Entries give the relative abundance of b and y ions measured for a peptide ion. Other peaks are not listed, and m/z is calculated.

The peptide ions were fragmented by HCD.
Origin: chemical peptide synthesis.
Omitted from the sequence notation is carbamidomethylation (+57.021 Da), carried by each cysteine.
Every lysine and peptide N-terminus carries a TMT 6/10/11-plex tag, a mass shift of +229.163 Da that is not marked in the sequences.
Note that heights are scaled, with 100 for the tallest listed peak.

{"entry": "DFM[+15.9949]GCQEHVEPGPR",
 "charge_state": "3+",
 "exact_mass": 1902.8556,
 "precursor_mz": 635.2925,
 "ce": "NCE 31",
 "masses": [175.119, 272.172, 329.193, 345.197, 396.212, 426.246, 460.733, 492.266, 524.762, 555.289, 604.777, 625.760, 633.288, 639.301, 654.357, 675.294, 696.322, 739.816, 780.340, 788.342, 791.416, 816.853, 856.353, 865.379, 920.458, 984.412, 1048.517, 1113.454, 1265.569],
 "heights": [6, 1, 2, 6, 30, 100, 6, 6, 2, 45, 3, 69, 4, 11, 51, 21, 10, 51, 5, 1, 33, 7, 14, 2, 20, 7, 4, 22, 1],
 "ann": ["y1", "y2", "y3", "b1", "y7(2+)", "y4", "y8(2+)", "b2", "y9(2+)", "y5", "y10(2+)", "b8(2+)", "y11(2+)", "b3", "y6", "b9(2+)", "b4", "b10(2+)", "y13(2+)", "b11(2+)", "y7", "b12(2+)", "b5", "b13(2+)", "y8", "b6", "y9", "b7", "y11"]}

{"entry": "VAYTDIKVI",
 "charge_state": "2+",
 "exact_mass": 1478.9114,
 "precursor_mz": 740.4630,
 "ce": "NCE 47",
 "masses": [231.170, 329.239, 400.276, 563.339, 588.428, 625.381, 664.387, 701.512, 779.414, 816.539, 892.498, 917.587, 1080.650],
 "heights": [20, 100, 71, 22, 19, 2, 9, 10, 62, 3, 6, 2, 1],
 "ann": ["y2", "b1", "b2", "b3", "y3", "b7(2+)", "b4", "y4", "b5", "y5", "b6", "y6", "y7"]}

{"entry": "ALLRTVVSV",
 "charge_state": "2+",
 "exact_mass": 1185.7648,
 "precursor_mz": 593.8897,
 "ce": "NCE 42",
 "masses": [118.086, 205.118, 301.207, 304.187, 342.242, 392.766, 414.291, 442.300, 491.834, 527.375, 535.350, 660.404, 683.477, 773.488, 784.524, 883.593, 886.572, 982.661],
 "heights": [19, 96, 62, 8, 79, 58, 100, 75, 65, 88, 71, 17, 8, 25, 8, 12, 48, 6],
 "ann": ["y1", "y2", "b1", "y3", "b4(2+)", "b5(2+)", "b2", "b6(2+)", "b7(2+)", "b3", "b8(2+)", "y6", "b4", "y7", "b5", "b6", "y8", "b7"]}